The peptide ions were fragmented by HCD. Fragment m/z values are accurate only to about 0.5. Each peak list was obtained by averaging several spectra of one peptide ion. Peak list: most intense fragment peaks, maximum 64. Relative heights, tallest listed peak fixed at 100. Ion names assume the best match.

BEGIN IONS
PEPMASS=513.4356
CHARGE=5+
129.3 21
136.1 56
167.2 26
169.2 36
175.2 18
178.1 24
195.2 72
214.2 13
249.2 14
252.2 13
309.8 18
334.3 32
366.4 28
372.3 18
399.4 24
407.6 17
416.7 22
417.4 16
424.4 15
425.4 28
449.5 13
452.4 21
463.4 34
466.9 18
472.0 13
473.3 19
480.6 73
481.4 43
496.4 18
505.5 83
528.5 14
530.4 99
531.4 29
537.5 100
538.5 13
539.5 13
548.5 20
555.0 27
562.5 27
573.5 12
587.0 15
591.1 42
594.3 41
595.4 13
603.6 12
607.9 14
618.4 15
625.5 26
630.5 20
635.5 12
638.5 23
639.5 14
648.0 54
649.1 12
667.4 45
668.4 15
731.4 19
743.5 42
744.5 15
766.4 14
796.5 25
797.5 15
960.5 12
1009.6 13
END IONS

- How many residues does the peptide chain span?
  Residues: 26.

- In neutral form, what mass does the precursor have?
  M = (m/z − 1.00728) × 5 = 2562.142 Da.

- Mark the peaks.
  y1 at 175.2, y6 at 594.3, y7 at 731.4, y7++ at 366.4, y12++ at 587.0, y13++ at 635.5, b2 at 195.2, b3 at 252.2, b5 at 424.4, b7 at 618.4, b7++ at 309.8, b9++ at 416.7, b10 at 960.5, b11++ at 562.5, b12++ at 591.1, b13++ at 648.0, a2 at 167.2, y9++ or b10++ at 480.6, y5 or y11++ at 537.5, immonium Y at 136.1, y6 iso1 at 595.4

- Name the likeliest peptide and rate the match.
  GHGATGHVDQYGNPVGGVEHGTGGM[+15.9949]R
Assignment confidence: near certain, 99%
Close rivals: none

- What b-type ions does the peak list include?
  b2, b3, b5, b7, b9, b10, b11, b12 and b13.

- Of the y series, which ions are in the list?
  y1, y6, y7, y12 and y13.

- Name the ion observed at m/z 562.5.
  The ion b11++ gives the peak at m/z 562.5; it corresponds to the first 11 residues (GHGATGHVDQY), charge 2+.